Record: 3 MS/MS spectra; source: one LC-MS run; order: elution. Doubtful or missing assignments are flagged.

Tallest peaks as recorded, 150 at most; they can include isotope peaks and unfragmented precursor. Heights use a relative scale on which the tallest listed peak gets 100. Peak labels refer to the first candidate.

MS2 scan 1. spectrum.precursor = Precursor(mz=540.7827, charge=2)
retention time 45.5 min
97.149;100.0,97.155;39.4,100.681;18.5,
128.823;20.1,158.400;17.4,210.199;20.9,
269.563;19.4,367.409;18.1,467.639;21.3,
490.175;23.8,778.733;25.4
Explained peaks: 490.175 b(5)
Sequence: SESGELAFIK (60%) / none of these (40%)

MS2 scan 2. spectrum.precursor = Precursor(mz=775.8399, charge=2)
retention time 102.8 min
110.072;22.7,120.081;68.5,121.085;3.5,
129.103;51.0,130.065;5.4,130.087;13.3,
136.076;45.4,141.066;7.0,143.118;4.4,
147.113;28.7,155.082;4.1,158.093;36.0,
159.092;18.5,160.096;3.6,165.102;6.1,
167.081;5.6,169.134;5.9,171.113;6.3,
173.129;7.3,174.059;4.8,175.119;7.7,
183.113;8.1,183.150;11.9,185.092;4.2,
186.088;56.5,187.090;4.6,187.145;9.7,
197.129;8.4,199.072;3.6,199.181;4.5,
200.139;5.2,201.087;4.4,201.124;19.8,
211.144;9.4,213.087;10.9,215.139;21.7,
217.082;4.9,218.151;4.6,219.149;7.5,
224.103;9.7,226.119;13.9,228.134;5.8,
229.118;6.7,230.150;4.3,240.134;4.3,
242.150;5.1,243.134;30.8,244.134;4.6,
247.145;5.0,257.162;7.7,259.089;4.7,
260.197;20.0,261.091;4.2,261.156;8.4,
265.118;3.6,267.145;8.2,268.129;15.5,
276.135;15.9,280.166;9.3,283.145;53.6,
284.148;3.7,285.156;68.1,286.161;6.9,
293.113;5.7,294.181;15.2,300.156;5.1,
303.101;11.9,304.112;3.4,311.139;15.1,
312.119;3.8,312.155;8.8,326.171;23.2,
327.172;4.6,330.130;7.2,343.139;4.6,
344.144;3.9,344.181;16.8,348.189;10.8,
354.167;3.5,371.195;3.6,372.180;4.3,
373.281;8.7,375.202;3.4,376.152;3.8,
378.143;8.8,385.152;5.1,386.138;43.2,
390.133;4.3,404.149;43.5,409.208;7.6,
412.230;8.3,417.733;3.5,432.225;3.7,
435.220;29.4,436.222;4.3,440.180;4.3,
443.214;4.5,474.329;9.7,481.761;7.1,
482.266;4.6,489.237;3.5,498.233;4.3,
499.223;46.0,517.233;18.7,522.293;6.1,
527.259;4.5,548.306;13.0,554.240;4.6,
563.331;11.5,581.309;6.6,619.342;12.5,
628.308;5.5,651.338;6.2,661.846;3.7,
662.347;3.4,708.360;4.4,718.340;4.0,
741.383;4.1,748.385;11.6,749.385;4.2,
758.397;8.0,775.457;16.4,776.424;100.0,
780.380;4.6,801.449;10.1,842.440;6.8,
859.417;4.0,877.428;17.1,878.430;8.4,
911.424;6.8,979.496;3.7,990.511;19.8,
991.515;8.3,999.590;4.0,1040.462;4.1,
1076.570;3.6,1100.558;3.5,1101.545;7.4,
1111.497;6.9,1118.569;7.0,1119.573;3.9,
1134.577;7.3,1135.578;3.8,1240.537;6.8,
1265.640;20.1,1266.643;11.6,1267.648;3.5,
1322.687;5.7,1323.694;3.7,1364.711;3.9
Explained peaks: 120.081 imm(F); 283.145 a(2); 129.103 y(1)-H2O; 136.076 imm(Y); 147.113 y(1); 294.181 y(2); 311.139 b(2); 130.087 y(1)-NH3; 409.208 y(3); 330.130 internal-EAE; 1111.497 y(9); 1240.537 y(10); 911.424 y(7); 651.338 y(5); 522.293 y(4); 780.380 y(6); 440.180 b(3); 372.180 internal-EEL; 390.133 internal-EME; 1040.462 y(8); 312.119 internal-EAE-H2O; 284.148 a(2) iso1; 354.167 internal-EEL-H2O; 121.085 imm(F) iso1
Sequence: FYEAEMEELDFK (99%)

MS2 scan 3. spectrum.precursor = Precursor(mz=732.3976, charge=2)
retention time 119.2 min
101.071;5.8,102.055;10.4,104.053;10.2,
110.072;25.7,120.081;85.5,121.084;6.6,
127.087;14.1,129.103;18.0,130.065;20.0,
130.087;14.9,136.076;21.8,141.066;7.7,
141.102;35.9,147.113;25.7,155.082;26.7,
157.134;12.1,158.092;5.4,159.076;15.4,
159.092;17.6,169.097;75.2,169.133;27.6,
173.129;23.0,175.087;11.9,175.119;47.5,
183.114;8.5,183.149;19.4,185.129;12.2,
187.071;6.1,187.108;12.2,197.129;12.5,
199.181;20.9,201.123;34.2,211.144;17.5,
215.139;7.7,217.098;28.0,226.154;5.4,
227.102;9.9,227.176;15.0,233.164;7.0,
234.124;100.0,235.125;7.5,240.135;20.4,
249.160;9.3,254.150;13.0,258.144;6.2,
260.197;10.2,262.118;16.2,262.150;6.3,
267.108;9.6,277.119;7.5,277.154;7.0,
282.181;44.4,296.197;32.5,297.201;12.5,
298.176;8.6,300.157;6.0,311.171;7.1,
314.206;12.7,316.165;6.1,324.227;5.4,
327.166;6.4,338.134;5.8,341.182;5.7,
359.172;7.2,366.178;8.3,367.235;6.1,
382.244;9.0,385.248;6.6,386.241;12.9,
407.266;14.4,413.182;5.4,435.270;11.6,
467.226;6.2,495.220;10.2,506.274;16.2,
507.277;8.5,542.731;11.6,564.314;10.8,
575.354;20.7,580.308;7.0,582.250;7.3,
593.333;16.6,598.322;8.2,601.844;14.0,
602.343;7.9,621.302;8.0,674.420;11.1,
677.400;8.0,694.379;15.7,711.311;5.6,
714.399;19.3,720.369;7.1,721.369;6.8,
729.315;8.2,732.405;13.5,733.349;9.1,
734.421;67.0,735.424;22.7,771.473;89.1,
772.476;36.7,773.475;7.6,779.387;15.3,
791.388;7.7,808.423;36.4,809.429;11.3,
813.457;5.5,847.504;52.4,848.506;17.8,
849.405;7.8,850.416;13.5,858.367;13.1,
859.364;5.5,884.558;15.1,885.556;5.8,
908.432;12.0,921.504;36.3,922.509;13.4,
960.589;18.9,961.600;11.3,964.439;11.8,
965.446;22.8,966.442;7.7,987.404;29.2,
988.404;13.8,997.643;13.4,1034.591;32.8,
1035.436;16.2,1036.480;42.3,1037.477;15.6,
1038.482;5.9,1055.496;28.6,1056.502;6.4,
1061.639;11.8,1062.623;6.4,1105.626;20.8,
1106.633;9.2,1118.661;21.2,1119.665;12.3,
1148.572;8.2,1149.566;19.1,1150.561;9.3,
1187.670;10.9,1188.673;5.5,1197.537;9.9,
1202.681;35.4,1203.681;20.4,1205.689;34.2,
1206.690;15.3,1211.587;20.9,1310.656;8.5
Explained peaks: 234.124 a(2); 120.081 imm(F); 282.181 internal-PAL; 808.423 y(7); 921.504 y(8); 1202.681 y(11); 1034.591 y(9); 147.113 y(1); 1105.626 y(10); 1203.681 y(11) iso1; 129.103 y(1)-H2O; 593.333 y(5); 262.118 b(2); 694.379 y(6); 130.087 y(1)-NH3; 407.266 y(3); 601.844 y(11) 2+; 732.405 precursor 2+; 922.509 y(8) iso1; 809.429 y(7) iso1; 102.055 imm(E); 260.197 y(2); 1106.633 y(10) iso1; 602.343 y(11) 2+ iso1; 791.388 y(7)-NH3; 235.125 a(2) iso1; 359.172 b(3); 121.084 imm(F) iso1; 316.165 internal-FPA; 413.182 b(4)-NH3
Sequence: NFPALLNTGEFLK (99%)

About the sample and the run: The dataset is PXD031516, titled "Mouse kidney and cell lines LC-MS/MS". The biological source of the sample is Mus musculus. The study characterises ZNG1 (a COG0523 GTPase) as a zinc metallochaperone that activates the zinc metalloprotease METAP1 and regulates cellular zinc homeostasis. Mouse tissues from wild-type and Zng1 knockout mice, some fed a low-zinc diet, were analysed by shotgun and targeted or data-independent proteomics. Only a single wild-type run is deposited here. Sample details: genotype: wild type. The peptides result from digestion with trypsin. Tandem mass spectra were obtained by HCD.